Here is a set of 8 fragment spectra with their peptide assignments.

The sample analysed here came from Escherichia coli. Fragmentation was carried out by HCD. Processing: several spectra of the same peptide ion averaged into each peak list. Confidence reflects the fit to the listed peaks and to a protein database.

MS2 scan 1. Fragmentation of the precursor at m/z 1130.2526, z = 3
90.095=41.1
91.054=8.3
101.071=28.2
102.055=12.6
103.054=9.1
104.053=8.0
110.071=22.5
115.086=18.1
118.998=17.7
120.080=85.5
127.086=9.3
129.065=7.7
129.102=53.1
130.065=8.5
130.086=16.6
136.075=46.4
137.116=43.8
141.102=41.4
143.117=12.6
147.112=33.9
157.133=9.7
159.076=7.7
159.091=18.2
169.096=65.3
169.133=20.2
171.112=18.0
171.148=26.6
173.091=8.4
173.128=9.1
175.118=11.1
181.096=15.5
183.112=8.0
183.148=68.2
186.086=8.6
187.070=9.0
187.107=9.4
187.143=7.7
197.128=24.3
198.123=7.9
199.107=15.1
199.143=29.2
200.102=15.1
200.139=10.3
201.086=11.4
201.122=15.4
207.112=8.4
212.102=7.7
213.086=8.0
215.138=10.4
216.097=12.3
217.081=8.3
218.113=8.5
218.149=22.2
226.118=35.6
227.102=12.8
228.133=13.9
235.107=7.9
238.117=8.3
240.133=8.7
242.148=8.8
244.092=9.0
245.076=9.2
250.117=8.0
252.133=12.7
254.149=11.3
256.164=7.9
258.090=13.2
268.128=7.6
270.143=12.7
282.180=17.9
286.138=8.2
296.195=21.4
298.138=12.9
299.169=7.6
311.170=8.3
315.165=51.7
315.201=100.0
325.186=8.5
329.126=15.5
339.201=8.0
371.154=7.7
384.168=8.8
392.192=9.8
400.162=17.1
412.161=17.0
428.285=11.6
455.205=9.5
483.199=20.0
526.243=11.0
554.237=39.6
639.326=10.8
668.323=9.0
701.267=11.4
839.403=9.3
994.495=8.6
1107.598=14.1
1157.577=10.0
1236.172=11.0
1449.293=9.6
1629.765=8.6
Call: VVPLPGPC[Carbamidomethyl]AAITALSAAGLPSDRFCYEGFLPAK
Posterior probability: 0.90
Modifications: carbamidomethylation on C8
Matched intensity: 39%
Source protein: Ribosomal RNA small subunit methyltransferase I (rsmI, P67087)
Residues the ladder does not order: L4-I11, T12-L19, P20-F29
Identified fragments: immonium E = 102.055 | immonium F = 120.080 | y1-H2O+ = 129.102 | y1-NH3+ = 130.086 | immonium Y = 136.075 | y1+ = 147.112 | a2+ = 171.148 | b2+ = 199.143 | internal-AAG = 200.102 | y2-H2O+ = 200.139 | y2-NH3+ = 201.122 | y2+ = 218.149 | internal-AGL = 242.148 | internal-PGP = 252.133 | internal-AAI = 256.164 | internal-LPA = 282.180 | b3+ = 296.195 | y3+ = 315.201 | internal-PC[Carbamidomethyl]A = 329.126 | internal-AGLP = 339.201 | internal-PC[Carbamidomethyl]AA = 400.162 | internal-PGPC[Carbamidomethyl] = 412.161 | y4+ = 428.285 | internal-PGPC[Carbamidomethyl]A = 483.199 | internal-PGPC[Carbamidomethyl]AA = 554.237 | y22++ = 1157.577 | y14+ = 1629.765

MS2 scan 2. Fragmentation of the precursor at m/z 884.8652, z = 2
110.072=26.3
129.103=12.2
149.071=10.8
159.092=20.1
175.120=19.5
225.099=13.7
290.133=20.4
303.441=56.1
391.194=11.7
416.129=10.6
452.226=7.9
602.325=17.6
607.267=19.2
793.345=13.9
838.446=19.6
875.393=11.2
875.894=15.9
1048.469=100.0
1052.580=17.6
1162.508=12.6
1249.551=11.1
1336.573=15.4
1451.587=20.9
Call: WMDSSNPGTWTDESR
Posterior probability: 0.99
Modifications: none
Matched intensity: 52%
Source protein: Protease 7 (ompT, P09169)
Residues the ladder does not order: W1-M2, S5-N6, P7-T9, T11-D12, E13-S14
Identified fragments: immonium W = 159.092 | y1+ = 175.120 | a2+ = 290.133 | y3+ = 391.194 | y5+ = 607.267 | y6+ = 793.345 | y9+ = 1048.469 | y11+ = 1249.551 | y12+ = 1336.573 | y13+ = 1451.587

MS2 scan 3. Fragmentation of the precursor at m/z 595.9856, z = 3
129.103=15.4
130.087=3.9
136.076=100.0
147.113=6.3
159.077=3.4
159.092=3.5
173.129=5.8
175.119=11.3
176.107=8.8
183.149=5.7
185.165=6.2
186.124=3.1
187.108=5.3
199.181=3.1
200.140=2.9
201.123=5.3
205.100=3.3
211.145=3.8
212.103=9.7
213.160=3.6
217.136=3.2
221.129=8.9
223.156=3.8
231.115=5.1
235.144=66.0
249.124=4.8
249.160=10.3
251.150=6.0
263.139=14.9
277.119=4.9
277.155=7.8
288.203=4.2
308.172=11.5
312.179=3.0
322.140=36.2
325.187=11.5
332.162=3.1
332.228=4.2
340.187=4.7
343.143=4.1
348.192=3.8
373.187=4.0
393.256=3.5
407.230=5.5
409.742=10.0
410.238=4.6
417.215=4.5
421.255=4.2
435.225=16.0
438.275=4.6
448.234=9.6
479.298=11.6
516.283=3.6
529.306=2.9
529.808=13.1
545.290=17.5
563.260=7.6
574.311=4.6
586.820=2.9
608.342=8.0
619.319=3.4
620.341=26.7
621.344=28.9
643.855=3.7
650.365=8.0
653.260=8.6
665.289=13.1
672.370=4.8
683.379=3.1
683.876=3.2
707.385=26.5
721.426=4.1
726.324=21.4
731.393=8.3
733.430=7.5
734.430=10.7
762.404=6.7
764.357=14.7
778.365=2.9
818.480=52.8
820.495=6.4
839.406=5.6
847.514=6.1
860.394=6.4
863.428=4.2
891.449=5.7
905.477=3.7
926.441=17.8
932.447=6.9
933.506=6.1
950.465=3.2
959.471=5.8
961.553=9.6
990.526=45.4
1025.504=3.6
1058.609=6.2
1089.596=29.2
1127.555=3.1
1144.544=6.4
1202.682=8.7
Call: YVSAYLVGDPLEFGKK
Posterior probability: 0.99
Modifications: none
Matched intensity: 47%
Source protein: ABC transporter periplasmic-binding protein YphF (yphF, P77269)
Residues the ladder does not order: Y1-V2, S3-A4, G14-K15
Identified fragments: y1-H2O+ = 129.103 | y1-NH3+ = 130.087 | immonium Y = 136.076 | y1+ = 147.113 | a2+ = 235.144 | b2+ = 263.139 | internal-SAY = 322.140 | b3-H2O+ = 332.162 | y3+ = 332.228 | internal-PLE = 340.187 | internal-AYL = 348.192 | y7++ = 409.742 | y7++ isotope = 410.238 | internal-SAYL = 435.225 | y4+ = 479.298 | y5+ = 608.342 | internal-PLEFGK = 672.370 | y12++ = 683.379 | y12++ isotope = 683.876 | y6+ = 721.426 | y14++ = 762.404 | y7+ = 818.480 | y8+ = 933.506 | b9-H2O+ = 950.465 | y9+ = 990.526 | y10+ = 1089.596 | y11+ = 1202.682

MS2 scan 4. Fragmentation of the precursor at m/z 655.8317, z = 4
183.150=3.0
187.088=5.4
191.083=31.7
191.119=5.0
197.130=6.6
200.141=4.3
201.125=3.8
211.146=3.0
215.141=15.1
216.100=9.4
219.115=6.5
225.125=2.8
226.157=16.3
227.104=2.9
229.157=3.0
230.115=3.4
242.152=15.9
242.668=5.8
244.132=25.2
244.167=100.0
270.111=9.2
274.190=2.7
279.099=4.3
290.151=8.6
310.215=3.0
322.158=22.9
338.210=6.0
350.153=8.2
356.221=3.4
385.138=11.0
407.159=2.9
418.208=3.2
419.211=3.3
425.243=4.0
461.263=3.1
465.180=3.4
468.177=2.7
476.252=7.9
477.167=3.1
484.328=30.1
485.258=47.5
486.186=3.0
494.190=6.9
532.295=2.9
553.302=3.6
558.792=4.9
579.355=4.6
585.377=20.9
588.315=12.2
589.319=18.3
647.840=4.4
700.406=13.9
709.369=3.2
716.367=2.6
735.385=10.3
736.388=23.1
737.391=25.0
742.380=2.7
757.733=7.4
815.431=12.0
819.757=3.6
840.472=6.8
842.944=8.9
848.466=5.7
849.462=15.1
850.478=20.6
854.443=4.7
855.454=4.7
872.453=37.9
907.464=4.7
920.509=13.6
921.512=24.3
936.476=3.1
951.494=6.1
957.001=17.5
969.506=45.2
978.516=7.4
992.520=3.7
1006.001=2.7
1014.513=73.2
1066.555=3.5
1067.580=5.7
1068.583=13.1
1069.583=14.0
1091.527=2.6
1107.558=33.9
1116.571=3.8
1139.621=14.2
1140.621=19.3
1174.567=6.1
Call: YWDVELREIPMRPGQLFMDPK
Posterior probability: 0.90
Modifications: none
Matched intensity: 24%
Residues the ladder does not order: V4-E8, I9-L16, F17-D19, P20-K21
Identified fragments: y2-H2O+ = 226.157 | y2+ = 244.167 | a2+ = 322.158 | b2+ = 350.153 | b3+ = 465.180 | y19+++ = 757.733 | y20+++ = 819.757 | b16++ = 992.520 | y9-H2O+ = 1014.513 | y18-H2O++ = 1069.583 | b8+ = 1091.527

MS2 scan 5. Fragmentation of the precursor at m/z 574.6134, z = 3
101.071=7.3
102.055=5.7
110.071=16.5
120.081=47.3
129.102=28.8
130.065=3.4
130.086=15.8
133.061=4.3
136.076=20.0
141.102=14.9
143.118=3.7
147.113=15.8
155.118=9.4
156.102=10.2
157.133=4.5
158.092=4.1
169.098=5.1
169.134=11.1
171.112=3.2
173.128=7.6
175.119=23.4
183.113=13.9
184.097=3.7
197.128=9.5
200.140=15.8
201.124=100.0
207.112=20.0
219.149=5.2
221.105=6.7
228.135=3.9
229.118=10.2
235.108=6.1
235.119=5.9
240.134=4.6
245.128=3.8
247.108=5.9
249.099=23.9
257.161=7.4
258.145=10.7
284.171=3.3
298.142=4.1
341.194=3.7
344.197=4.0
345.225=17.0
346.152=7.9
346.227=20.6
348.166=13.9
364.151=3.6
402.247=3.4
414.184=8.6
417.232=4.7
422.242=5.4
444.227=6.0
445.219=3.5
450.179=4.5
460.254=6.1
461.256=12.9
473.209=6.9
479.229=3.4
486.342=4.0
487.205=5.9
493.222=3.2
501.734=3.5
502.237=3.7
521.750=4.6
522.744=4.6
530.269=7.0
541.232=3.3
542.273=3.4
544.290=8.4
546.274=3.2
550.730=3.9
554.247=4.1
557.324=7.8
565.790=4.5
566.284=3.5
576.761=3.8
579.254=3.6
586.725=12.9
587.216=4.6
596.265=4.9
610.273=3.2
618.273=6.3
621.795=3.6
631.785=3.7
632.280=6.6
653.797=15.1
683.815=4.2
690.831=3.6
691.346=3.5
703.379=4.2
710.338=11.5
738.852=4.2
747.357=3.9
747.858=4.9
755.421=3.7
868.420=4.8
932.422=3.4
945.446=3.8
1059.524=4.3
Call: DISFEAPNAPHVFQK, carrying a sodium ion in place of a proton (+21.982 Da) at an undetermined site
Posterior probability: 0.90
Source protein: Protein-export protein SecB (secB, P0AG86)
Identified fragments: immonium Q = 101.071 | immonium E = 102.055 | immonium H = 110.071 | immonium F = 120.081 | y1+ = 169.098 | a2+ = 201.124 | b2+ = 229.118 | b3-H2O+ = 298.142 | internal-SFE = 364.151 | y3+ = 444.227 | b4-H2O+ = 445.219 | y9-NH3++ = 521.750 | y9++ = 530.269 | y10++ = 565.790 | y10++ isotope = 566.284 | y11-NH3++ = 621.795 | y13-NH3++ = 738.852 | y13++ = 747.357 | y13++ isotope = 747.858 | b9+ = 945.446 | y9+ = 1059.524

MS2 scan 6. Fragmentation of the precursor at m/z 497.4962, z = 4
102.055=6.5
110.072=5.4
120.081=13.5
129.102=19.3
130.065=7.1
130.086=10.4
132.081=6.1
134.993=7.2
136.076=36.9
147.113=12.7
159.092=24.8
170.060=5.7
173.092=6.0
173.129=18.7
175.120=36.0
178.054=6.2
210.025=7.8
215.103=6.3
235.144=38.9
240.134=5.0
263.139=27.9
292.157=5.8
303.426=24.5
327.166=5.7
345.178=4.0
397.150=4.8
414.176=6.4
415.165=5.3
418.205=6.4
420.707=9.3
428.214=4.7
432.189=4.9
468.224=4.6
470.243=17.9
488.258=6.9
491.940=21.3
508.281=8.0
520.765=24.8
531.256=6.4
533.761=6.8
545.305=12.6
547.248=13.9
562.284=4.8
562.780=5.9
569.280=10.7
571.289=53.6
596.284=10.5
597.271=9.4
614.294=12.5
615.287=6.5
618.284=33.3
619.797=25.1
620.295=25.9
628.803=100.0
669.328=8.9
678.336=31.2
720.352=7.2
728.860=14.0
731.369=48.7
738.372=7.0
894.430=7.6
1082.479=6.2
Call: WSGTVTVDTTVQEHRDR
Posterior probability: 0.99
Modifications: none
Matched intensity: 53%
Residues the ladder does not order: W1-T4, Q12-E13, H14-D16
Identified fragments: immonium E = 102.055 | immonium H = 110.072 | immonium W = 159.092 | y1+ = 175.120 | internal-VD = 215.103 | y4++ = 292.157 | internal-SGTV = 345.178 | b4-H2O+ = 414.176 | y6++ = 420.707 | b4+ = 432.189 | y7++ = 470.243 | y8++ = 520.765 | b5+ = 531.256 | y9-H2O++ = 562.284 | y9-NH3++ = 562.780 | y9++ = 571.289 | b6-H2O+ = 614.294 | b6-H2O+ isotope = 615.287 | y10-H2O++ = 619.797 | y10-NH3++ = 620.295 | y10++ = 628.803 | y11-H2O++ = 669.328 | y11++ = 678.336 | y12-NH3++ = 720.352 | y12++ = 728.860 | b7+ = 731.369

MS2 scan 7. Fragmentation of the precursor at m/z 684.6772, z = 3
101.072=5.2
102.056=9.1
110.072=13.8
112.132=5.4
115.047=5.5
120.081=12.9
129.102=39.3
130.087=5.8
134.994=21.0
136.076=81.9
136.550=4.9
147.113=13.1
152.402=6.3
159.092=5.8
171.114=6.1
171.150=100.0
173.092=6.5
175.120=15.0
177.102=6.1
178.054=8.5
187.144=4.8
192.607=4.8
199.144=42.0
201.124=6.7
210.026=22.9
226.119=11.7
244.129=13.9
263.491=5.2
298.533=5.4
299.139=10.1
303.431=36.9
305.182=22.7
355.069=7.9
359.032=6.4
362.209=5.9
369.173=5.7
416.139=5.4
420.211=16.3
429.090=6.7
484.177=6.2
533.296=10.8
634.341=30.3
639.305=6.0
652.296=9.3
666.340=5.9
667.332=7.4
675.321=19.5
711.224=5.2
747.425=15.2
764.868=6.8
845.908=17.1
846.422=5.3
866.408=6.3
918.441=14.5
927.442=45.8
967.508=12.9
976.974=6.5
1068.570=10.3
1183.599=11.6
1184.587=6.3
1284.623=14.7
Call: VVYYDKTDTGYLTIDGTK
Posterior probability: 0.99
Modifications: none
Matched intensity: 61%
Residues the ladder does not order: Y4-K6, G10-Y11, G16-T17
Identified fragments: y1-H2O+ = 129.102 | y1-NH3+ = 130.087 | immonium Y = 136.076 | y1+ = 147.113 | a2+ = 171.150 | b2+ = 199.144 | internal-DK = 244.129 | y3+ = 305.182 | b3+ = 362.209 | y4+ = 420.211 | y5+ = 533.296 | y6+ = 634.341 | y7+ = 747.425 | y15++ = 845.908 | y15++ isotope = 846.422 | y16-H2O++ = 918.441 | y16++ = 927.442 | y9+ = 967.508 | y17++ = 976.974 | y10+ = 1068.570 | y11+ = 1183.599 | y11+ isotope = 1184.587 | y12+ = 1284.623

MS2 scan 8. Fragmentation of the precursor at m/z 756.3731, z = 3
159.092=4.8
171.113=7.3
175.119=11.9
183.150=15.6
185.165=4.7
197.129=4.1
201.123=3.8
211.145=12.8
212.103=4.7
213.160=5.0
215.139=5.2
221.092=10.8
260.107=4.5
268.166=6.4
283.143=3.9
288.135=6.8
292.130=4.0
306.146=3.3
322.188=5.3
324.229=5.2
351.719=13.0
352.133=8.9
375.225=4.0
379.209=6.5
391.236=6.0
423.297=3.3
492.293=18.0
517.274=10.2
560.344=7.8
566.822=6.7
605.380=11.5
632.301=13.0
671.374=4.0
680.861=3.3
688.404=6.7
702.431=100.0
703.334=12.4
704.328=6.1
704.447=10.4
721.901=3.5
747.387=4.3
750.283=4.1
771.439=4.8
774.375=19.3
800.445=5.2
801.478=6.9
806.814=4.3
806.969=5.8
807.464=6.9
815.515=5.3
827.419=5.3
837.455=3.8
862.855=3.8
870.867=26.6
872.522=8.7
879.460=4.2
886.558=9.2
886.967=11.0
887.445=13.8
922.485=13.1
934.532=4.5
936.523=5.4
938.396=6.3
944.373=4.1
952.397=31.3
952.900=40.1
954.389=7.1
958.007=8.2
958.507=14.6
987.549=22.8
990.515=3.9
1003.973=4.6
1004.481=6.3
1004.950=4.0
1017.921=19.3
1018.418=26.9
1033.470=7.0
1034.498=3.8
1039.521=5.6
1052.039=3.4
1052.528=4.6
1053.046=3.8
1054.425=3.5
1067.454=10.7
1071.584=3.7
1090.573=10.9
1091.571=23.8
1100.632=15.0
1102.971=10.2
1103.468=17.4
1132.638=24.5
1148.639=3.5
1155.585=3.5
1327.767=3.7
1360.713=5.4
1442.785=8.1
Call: YGMAAC[Carbamidomethyl]AVDN[Deamidated]LIDALQGKVEK
Posterior probability: 0.99
Modifications: carbamidomethylation on C6 and deamidation on N10
Matched intensity: 14%
Source protein: Glyoxylate/hydroxypyruvate reductase B (ghrB, P37666)
Residues the ladder does not order: C6-L11, G17-K18, V19-K21
Identified fragments: b2+ = 221.092 | b3+ = 352.133 | y3+ = 375.225 | y5+ = 560.344 | y6-NH3+ = 671.374 | y6+ = 688.404 | y7+ = 801.478 | y8+ = 872.522 | y16++ = 887.445 | y18++ = 958.507 | y9+ = 987.549 | y20++ = 1052.528 | y20++ isotope = 1053.046 | y10+ = 1100.632